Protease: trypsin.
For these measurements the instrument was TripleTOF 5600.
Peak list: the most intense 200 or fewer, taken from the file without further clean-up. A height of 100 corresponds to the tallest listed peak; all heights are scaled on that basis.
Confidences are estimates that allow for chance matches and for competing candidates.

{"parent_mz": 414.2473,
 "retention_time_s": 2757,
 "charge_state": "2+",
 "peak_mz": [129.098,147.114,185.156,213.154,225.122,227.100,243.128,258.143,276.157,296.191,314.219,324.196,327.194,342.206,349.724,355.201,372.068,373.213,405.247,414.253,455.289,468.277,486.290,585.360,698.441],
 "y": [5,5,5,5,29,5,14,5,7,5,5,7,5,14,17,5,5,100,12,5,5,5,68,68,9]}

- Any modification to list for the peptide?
  Yes. Mods: acetylation on the N-terminus.

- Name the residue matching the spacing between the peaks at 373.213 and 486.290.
  The difference is 113.077, which corresponds to leucine or isoleucine (L/I), residue mass 113.084.

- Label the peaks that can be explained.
  147.114: y1; 276.157: y2; 373.213: y3; 486.290: y4; 585.360: y5; 698.441: y6; 349.724: y6++; 342.206: b3; 455.289: b4; 258.143: y2-H2O; 355.201: y3-H2O; 468.277: y4-H2O; 225.122: b2-H2O; 324.196: b3-H2O; 405.247: prec-H2O++

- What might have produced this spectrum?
  [+42.0106]-SLVIPEK, confident

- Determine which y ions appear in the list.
  y1, y2, y3, y4, y5 and y6.

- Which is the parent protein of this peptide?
  Small ribosomal subunit protein uS13 (RPS18, P62269), residues 2 to 8.

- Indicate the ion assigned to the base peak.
  You are looking at y3 at m/z 373.213, which corresponds to the last 3 residues (PEK), charge 1+.